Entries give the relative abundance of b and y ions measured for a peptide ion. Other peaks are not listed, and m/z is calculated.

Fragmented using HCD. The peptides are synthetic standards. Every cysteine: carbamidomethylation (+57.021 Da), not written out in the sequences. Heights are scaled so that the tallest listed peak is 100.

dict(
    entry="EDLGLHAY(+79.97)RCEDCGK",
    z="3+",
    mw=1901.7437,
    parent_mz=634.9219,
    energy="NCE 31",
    data=[(147.1128,14,"y1"),(204.1343,10,"y2"),(245.0768,26,"b2"),(358.1609,2,"b3"),(364.1649,38,"y3"),(415.1823,7,"b4"),(479.1919,8,"y4"),(584.2016,16,"y8²⁺"),(619.7202,53,"y9²⁺"),(648.2656,14,"b10²⁺"),(665.3253,2,"b6"),(688.2496,100,"y10²⁺"),(744.7916,19,"y11²⁺"),(768.2651,4,"y6"),(770.3004,13,"b12²⁺"),(773.3024,79,"y12²⁺"),(829.8444,34,"y13²⁺"),(850.3157,2,"b13²⁺"),(878.8264,11,"b14²⁺"),(887.3578,14,"y14²⁺"),(1167.3959,6,"y8"),(1238.4330,5,"y9")]
)

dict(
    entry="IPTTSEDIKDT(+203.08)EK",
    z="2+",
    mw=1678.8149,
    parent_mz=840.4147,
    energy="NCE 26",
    data=[(147.1128,26,"y1"),(211.1441,39,"b2"),(744.3410,40,"b7"),(783.8727,100,"y12²⁺"),(823.4044,24,"y5"),(1100.5470,38,"b10"),(1267.5900,75,"y9")]
)

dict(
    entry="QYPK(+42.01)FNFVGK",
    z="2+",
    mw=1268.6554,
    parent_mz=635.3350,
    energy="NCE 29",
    data=[(147.1128,5,"y1"),(204.1343,17,"y2"),(292.1292,8,"b2"),(303.2027,5,"y3"),(389.1819,1,"b3"),(450.2711,3,"y4"),(489.7740,100,"y8²⁺"),(564.3140,5,"y5"),(571.3057,3,"y9²⁺"),(711.3824,13,"y6"),(881.4880,7,"y7"),(978.5407,55,"y8"),(1141.6040,1,"y9")]
)

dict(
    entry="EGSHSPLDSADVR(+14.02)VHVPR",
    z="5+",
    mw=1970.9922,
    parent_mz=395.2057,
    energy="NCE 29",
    data=[(175.1190,11,"y1"),(254.6532,3,"y4²⁺"),(272.1717,30,"y2"),(274.1034,3,"b3"),(292.8557,15,"y7³⁺"),(354.8771,4,"y9³⁺"),(371.2401,12,"y3"),(383.8878,9,"y10³⁺"),(389.2458,6,"y6²⁺"),(422.2301,2,"y11³⁺"),(438.7800,100,"y7²⁺"),(496.2934,58,"y8²⁺"),(508.2990,6,"y4"),(531.8120,46,"y9²⁺"),(575.3280,30,"y10²⁺"),(607.3674,6,"y5"),(632.8415,22,"y11²⁺"),(689.3835,4,"y12²⁺")]
)

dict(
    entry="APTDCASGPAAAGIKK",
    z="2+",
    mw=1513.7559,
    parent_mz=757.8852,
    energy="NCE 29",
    data=[(147.1128,12,"y1"),(169.0972,15,"b2"),(270.1448,11,"b3"),(275.2078,21,"y2"),(385.1718,20,"b4"),(388.2918,5,"y3"),(445.3133,18,"y4"),(516.3504,15,"y5"),(545.2025,18,"b5"),(565.8030,10,"y12²⁺"),(587.3875,9,"y6"),(616.2396,16,"b6"),(623.3165,14,"y13²⁺"),(673.8403,20,"y14²⁺"),(703.2715,9,"b7"),(722.3666,100,"y15²⁺"),(755.4774,20,"y8"),(760.2930,5,"b8"),(812.4988,39,"y9"),(899.5309,61,"y10"),(970.5680,36,"y11"),(999.4200,10,"b11"),(1070.4572,4,"b12"),(1127.4786,9,"b13"),(1130.5986,32,"y12"),(1240.5626,11,"b14"),(1245.6256,16,"y13"),(1346.6732,31,"y14")]
)

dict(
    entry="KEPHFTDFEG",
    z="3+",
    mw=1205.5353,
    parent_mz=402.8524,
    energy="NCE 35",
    data=[(246.6319,5,"b4²⁺"),(258.1448,7,"b2"),(320.1661,10,"b5²⁺"),(370.6899,11,"b6²⁺"),(428.2034,100,"b7²⁺"),(492.2565,24,"b4"),(501.7376,10,"b8²⁺"),(566.2589,2,"b9²⁺"),(639.3250,7,"b5"),(740.3726,4,"b6"),(855.3995,26,"b7"),(1002.4680,2,"b8")]
)

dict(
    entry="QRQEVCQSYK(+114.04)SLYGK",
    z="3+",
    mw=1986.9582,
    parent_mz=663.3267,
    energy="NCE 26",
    data=[(147.1128,21,"y1"),(204.1343,71,"y2"),(271.6377,4,"b4²⁺"),(285.1670,6,"b2"),(321.1719,23,"b5²⁺"),(367.1976,51,"y3"),(401.1872,25,"b6²⁺"),(405.2294,7,"y6²⁺"),(465.2165,28,"b7²⁺"),(480.2816,12,"y4"),(486.7611,23,"y7²⁺"),(508.7325,32,"b8²⁺"),(530.2771,29,"y8²⁺"),(542.2681,48,"b4"),(567.3137,65,"y5"),(594.3064,8,"y9²⁺"),(641.3365,100,"b5"),(674.3217,28,"y10²⁺"),(711.3331,32,"b10²⁺"),(723.8559,7,"y11²⁺"),(754.8492,7,"b11²⁺"),(801.3672,58,"b6"),(809.4516,73,"y6"),(811.3912,17,"b12²⁺"),(892.9229,31,"b13²⁺"),(921.4336,12,"b14²⁺"),(929.4258,37,"b7"),(972.5149,64,"y7"),(1016.4578,30,"b8"),(1059.5469,91,"y8"),(1179.5211,22,"b9"),(1187.6055,28,"y9"),(1347.6361,18,"y10")]
)

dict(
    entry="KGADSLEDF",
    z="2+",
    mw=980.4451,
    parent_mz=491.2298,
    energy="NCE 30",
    data=[(166.0863,100,"y1"),(257.1608,7,"b3"),(281.1132,56,"y2"),(351.1768,2,"b7²⁺"),(372.1878,13,"b4"),(410.1558,2,"y3"),(459.2198,14,"b5"),(572.3038,37,"b6"),(701.3464,44,"b7"),(816.3734,69,"b8")]
)

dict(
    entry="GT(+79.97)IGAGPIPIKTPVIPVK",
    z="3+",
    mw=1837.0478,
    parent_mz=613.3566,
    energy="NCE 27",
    data=[(147.1128,4,"y1"),(239.0428,2,"b2"),(343.2340,14,"y3"),(377.2471,1,"y7²⁺"),(441.2946,3,"y8²⁺"),(546.3630,21,"y10²⁺"),(651.4314,4,"y12²⁺"),(652.4392,10,"y6"),(679.9421,21,"y13²⁺"),(715.4607,15,"y14²⁺"),(743.9714,100,"y15²⁺"),(753.4869,9,"y7"),(800.5134,13,"y16²⁺"),(881.5818,5,"y8"),(994.6660,2,"y9"),(1091.7188,9,"y10")]
)

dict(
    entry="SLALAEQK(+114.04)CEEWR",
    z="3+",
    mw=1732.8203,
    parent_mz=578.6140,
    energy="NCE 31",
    data=[(175.1190,20,"y1"),(201.1234,100,"b2"),(272.1605,44,"b3"),(361.1983,40,"y2"),(385.2445,5,"b4"),(390.1607,5,"y5²⁺"),(490.2408,25,"y3"),(511.2296,10,"y6²⁺"),(575.2589,20,"y7²⁺"),(619.2834,28,"y4"),(639.7802,12,"y8²⁺"),(675.2988,61,"y9²⁺"),(731.8408,32,"y10²⁺"),(767.3594,75,"y11²⁺"),(779.3141,70,"y5"),(1021.4520,41,"y6"),(1149.5106,26,"y7"),(1278.5531,13,"y8"),(1349.5903,12,"y9")]
)

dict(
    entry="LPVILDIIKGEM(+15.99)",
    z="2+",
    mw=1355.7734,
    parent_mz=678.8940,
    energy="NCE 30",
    data=[(166.0532,20,"y1"),(211.1441,69,"b2"),(310.2125,100,"b3"),(352.1173,7,"y3"),(423.2966,45,"b4"),(480.2122,42,"y4"),(536.3807,9,"b5"),(593.2963,24,"y5"),(622.3519,48,"y11²⁺"),(651.4076,14,"b6"),(706.3804,11,"y6"),(764.4916,7,"b7"),(821.4073,54,"y7"),(934.4914,75,"y8"),(1047.5754,56,"y9"),(1146.6439,18,"y10")]
)

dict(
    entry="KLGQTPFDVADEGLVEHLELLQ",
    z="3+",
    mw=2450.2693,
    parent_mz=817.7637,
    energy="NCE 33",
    data=[(147.0764,100,"y1"),(242.1863,2,"b2"),(260.1605,29,"y2"),(373.2445,3,"y3"),(427.2664,3,"b4"),(444.2347,3,"b8²⁺"),(528.3140,10,"b5"),(586.8010,2,"b11²⁺"),(651.3223,1,"b12²⁺"),(679.8329,3,"b13²⁺"),(736.3750,2,"b14²⁺"),(752.4301,2,"y6"),(772.4352,2,"b7"),(881.4727,1,"y7"),(887.4622,11,"b8"),(918.9600,12,"b17²⁺"),(975.5020,8,"b18²⁺"),(980.5411,2,"y8"),(986.5306,4,"b9"),(1040.0233,35,"b19²⁺"),(1057.5676,3,"b10"),(1096.5653,15,"b20²⁺"),(1150.6466,1,"y10"),(1153.1073,2,"b21²⁺"),(1172.5946,4,"b11"),(1358.6587,2,"b13")]
)

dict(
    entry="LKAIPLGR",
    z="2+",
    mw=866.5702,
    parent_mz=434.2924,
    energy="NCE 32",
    data=[(175.1190,9,"y1"),(232.1404,2,"y2"),(242.1863,12,"b2"),(313.2234,14,"b3"),(345.2245,1,"y3"),(377.7503,9,"y7²⁺"),(426.3075,1,"b4"),(442.2773,63,"y4"),(555.3613,20,"y5"),(626.3984,100,"y6"),(754.4934,6,"y7")]
)